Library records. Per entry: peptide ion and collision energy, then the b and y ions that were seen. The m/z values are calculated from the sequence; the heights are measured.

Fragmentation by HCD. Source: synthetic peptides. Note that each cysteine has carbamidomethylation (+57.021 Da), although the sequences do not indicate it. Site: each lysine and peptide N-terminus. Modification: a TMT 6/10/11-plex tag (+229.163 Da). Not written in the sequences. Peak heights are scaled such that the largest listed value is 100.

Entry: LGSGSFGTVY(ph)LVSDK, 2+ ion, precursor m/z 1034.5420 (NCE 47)
343.254 [55] b_1;
376.276 [100] y_1;
400.276 [32] b_2;
487.308 [31] b_3;
491.303 [15] y_2;
544.329 [28] b_4;
578.335 [30] y_3;
631.361 [33] b_5;
677.403 [11] y_4;
778.430 [17] b_6;
790.487 [6] y_5;
835.451 [25] b_7;
936.499 [26] b_8;
1035.567 [12] b_9

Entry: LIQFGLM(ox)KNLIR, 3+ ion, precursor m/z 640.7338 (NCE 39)
175.119 [100] y_1;
288.203 [7] y_2;
343.254 [72] b_1;
401.287 [6] y_3;
436.798 [14] y_5(2+);
456.338 [45] b_2;
510.315 [2] y_6(2+);
515.330 [8] y_4;
584.397 [55] b_3;
595.368 [7] y_8(2+);
668.902 [5] y_9(2+);
731.465 [15] b_4;
732.932 [8] y_10(2+);
760.457 [14] b_9(2+);
788.487 [34] b_5;
789.474 [26] y_11(2+);
816.999 [7] b_10(2+);
901.571 [10] b_6

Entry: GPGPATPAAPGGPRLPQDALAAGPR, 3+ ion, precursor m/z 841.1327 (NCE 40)
175.119 [15] y_1;
272.172 [7] y_2;
287.192 [42] b_1;
329.193 [8] y_3;
384.244 [3] b_2;
400.230 [9] y_4;
441.266 [27] b_3;
471.267 [7] y_5;
498.267 [3] y_10(2+);
538.319 [2] b_4;
584.352 [5] y_6;
609.356 [27] b_5;
655.389 [100] y_7;
681.386 [4] y_13(2+);
707.394 [10] b_14(2+);
709.897 [3] y_14(2+);
710.403 [45] b_6;
763.936 [2] b_15(2+);
770.416 [8] y_8;
786.934 [14] y_16(2+);
822.452 [8] y_17(2+);
857.971 [3] y_18(2+);
876.491 [4] b_17(2+);
878.493 [23] b_8;
898.474 [8] y_9;
906.497 [34] y_19(2+);
934.005 [39] b_18(2+);
949.530 [26] b_9;
957.021 [7] y_20(2+);
969.523 [14] b_19(2+);
992.540 [3] y_21(2+);
995.527 [65] y_10;
1026.065 [8] b_20(2+);
1041.066 [13] y_22(2+);
1061.584 [10] b_21(2+);
1069.577 [9] y_23(2+);
1097.103 [5] b_22(2+);
1103.605 [4] b_11;
1108.611 [18] y_11;
1118.103 [18] y_24(2+);
1125.613 [5] b_23(2+);
1160.626 [8] b_12;
1174.140 [10] b_24(2+);
1751.975 [3] b_17

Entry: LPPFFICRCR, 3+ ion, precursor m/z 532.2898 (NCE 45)
175.119 [12] y_1;
246.129 [3] y_3(2+);
335.150 [7] y_2;
343.254 [100] b_1;
440.307 [9] b_2;
456.221 [2] y_6(2+);
491.251 [1] y_3;
529.755 [2] y_7(2+);
578.281 [16] y_8(2+);
626.808 [14] y_9(2+);
651.281 [2] y_4;
684.428 [10] b_4;
831.497 [2] b_5;
1155.555 [2] y_8